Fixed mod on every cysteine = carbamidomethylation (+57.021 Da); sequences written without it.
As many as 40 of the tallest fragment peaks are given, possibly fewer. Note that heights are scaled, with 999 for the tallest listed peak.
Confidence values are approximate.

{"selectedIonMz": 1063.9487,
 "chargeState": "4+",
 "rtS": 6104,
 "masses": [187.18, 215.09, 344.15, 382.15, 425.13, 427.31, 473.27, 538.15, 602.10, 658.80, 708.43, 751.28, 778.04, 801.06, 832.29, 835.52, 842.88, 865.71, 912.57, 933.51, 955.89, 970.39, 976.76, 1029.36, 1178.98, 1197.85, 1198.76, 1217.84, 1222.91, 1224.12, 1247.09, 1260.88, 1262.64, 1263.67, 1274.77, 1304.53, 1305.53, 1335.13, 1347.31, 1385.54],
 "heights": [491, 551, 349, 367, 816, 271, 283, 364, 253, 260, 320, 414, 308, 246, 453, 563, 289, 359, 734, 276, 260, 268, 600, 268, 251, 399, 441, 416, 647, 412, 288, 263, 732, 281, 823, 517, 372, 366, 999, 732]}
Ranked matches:
#1 VDEEDLIRGEEEGEEEGEEEGEREEQEEEEEVTTEK - 0.90
Theoretical neutral mass: 4251.7582 Da | Precursor mass error: +1.8 ppm | Source protein: Histone acetyltransferase KAT6B (Kat6b, Q8BRB7) | Position in protein: 1145-1180 | Protein's organism: Mus musculus
Matched peaks:
835.52	y7
1197.85	y20²⁺
1262.64	y21²⁺
1260.88	y32³⁺
1347.31	y34³⁺
1385.54	y35³⁺
215.09	b2
344.15	b3
473.27	b4
970.39	b8
801.06	b14²⁺
865.71	b15²⁺
1178.98	y30-H2O³⁺
187.18	a2
1222.91	y31³⁺ or y10

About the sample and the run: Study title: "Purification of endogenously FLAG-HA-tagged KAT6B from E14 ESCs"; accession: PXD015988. organism=Mus musculus. Sample conditions: strain: E14 embryonic stem cells; material: nuclear extract; genotype: endogenous N-terminal FLAG-HA-tagged Kat6b; treatment: FLAG affinity purification, bait KAT6B; extract: anti-FLAG pull-down eluate, in-gel trypsin digest. The protein sample was treated with trypsin for digestion. Instrument = Orbitrap Fusion Lumos; fragmentation = HCD. The fragment scans are low resolution (about ±0.5 m/z).